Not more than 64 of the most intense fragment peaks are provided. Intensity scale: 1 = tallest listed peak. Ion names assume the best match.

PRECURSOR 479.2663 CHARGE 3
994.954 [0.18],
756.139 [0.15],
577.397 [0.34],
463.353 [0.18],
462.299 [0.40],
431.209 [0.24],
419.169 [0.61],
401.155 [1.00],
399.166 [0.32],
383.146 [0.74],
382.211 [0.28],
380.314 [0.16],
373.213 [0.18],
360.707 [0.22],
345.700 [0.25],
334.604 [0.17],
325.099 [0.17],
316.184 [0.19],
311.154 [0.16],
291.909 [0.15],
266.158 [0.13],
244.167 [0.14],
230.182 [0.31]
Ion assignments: no ion series assigned
Peptide: unassigned
Measured neutral mass: 1434.777 Da

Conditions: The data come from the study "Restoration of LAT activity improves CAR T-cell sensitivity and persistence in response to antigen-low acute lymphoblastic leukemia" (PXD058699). Biological source: Homo sapiens. The protease used was trypsin. The instrument used was Q Exactive HF-X. The peak lists were processed by MaxQuant, which moves fragments of known charge to their 1+ m/z.